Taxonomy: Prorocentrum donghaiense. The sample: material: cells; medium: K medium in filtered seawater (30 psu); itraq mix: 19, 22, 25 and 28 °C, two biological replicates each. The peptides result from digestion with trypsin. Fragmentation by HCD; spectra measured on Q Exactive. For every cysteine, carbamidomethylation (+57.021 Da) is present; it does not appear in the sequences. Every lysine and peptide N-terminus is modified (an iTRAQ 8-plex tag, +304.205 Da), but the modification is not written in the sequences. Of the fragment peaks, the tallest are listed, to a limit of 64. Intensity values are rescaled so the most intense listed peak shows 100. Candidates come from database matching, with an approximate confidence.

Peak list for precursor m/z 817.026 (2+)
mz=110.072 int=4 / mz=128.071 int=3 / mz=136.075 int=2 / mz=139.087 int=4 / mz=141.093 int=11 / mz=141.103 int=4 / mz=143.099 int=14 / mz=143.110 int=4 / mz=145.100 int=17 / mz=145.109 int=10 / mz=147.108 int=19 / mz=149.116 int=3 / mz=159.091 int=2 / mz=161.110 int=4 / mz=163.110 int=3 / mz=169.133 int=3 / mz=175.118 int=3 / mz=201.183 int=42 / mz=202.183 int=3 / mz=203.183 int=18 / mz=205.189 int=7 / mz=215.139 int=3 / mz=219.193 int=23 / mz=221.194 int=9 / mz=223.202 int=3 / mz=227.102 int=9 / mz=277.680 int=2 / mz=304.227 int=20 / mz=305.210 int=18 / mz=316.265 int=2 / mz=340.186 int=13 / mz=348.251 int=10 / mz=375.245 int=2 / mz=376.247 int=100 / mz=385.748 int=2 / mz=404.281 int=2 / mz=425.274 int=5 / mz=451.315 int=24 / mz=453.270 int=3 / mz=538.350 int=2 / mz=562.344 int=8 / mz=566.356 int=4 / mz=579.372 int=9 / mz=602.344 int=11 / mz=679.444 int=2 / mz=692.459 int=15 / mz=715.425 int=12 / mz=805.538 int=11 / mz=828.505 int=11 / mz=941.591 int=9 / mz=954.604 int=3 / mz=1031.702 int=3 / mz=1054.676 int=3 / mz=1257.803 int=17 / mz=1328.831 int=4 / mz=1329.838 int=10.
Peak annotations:
int PE 227.102
whole tag 305.210
int PEL 340.186
a1 348.251
b1 376.247
y1 451.315
int PELI 453.270
y2-NH3 562.344
y2 579.372
b3 602.344
y3 692.459
b4 715.425
y4 805.538
b5 828.505
b6 941.591
y6 1031.702
b7 1054.676
y8 1257.803
Candidates:
* APELILLQK 99%
Molecular formula: C62[13C]14H133N17[15N]2O19 | Bonds covered: 7 of 8 | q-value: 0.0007 | Precursor neutral mass: 1632.037 Da